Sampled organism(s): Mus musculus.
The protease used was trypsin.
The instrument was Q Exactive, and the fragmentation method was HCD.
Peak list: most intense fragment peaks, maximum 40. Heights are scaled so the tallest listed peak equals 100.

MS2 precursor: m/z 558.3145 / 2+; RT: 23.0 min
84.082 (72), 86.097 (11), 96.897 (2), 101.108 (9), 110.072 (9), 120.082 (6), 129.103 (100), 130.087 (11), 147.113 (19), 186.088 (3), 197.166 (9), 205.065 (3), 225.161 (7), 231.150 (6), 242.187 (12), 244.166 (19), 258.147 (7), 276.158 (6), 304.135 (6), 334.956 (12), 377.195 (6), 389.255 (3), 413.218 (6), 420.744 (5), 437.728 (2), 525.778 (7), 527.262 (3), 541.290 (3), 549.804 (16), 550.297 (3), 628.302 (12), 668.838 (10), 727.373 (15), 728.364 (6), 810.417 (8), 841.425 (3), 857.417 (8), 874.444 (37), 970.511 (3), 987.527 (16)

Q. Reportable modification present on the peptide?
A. No.

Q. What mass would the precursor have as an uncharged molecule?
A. First m/z − 1.00728, then × 2: 1114.614 Da.

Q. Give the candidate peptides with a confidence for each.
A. KLFVTNHEK [99%]

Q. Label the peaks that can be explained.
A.
m/z 129.10: y1-H2O
m/z 84.08: imm. K-NH3
m/z 874.44: y7
m/z 147.11: y1
m/z 549.80: parent-NH3++
m/z 987.53: y8
m/z 727.37: y6
m/z 242.19: b2
m/z 628.30: y5
m/z 130.09: y1-NH3
m/z 86.10: imm. L/I
m/z 110.07: imm. H
m/z 101.11: a1
m/z 857.42: y7-NH3
m/z 258.15: y2-H2O
m/z 225.16: b2-NH3
m/z 120.08: imm. F
m/z 276.16: y2
m/z 413.22: y3
m/z 420.74: b7++
m/z 527.26: y4
m/z 389.26: b3
m/z 970.51: y8-NH3
m/z 437.73: y7++

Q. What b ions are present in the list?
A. b2, b3 and b7.

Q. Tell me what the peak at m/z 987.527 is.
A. The ion observed at m/z 987.527 is y8. It represents the last 8 residues (LFVTNHEK), charge 1+.